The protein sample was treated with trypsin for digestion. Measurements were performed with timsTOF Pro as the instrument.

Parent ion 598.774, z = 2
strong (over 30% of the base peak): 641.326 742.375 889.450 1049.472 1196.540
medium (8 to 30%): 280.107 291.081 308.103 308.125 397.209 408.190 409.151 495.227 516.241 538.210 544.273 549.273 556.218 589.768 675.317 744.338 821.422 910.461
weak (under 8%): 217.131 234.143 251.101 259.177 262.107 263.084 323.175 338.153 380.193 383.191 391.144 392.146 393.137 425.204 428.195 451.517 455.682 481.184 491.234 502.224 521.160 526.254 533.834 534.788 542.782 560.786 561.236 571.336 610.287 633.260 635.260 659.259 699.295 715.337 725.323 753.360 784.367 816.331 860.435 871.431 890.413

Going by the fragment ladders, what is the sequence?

The precursor appears at m/z 598.774 with charge 2+; its neutral mass is 1195.533 Da.

y ladder from the C-terminus, baseline water + proton = 19.018:
y2 234.143: +215.125 = a gap, perhaps K + S
y3 397.209: +163.066 = Y
y4 544.273: +147.064 = F
y5 641.326: +97.053 = P
y6 742.375: +101.049 = T
y7 889.450: +147.075 = F
y8 1049.472: +160.022 = C(+57.02)
From the end of the y ladder to the whole peptide (MH+): 147.07 = F

b series, read from the N-terminus, starting from a proton (1.007):
b2 308.103: +307.096 = a gap, perhaps C(+57.02) + F
b4 556.218: +248.115 = a gap, perhaps F + T

So far the sequence reads FC[+57.0215]FTPFY[215.125], with masses in place of the unread parts.

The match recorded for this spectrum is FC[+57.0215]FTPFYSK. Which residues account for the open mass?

SK weighs 215.127, for the gap of 215.125.
Whole peptide: calculated 1195.537 Da, measured 1195.533.

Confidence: 99%
Assigned peaks: 234.143 -> y_2 | 251.101 -> int. YS | 280.107 -> a_2 | 308.103 -> b_2 | 391.144 -> int. C[+57.0215]FT-H2O | 397.209 -> y_3 | 408.190 -> int. PFY | 409.151 -> int. C[+57.0215]FT | 516.241 -> y_8-H2O 2+ | 538.210 -> b_4-H2O | 544.273 -> y_4 | 556.218 -> b_4 | 589.768 -> p-H2O 2+ | 635.260 -> b_5-H2O | 641.326 -> y_5 | 742.375 -> y_6 | 871.431 -> y_7-H2O | 889.450 -> y_7 | 1049.472 -> y_8 | 1196.540 -> p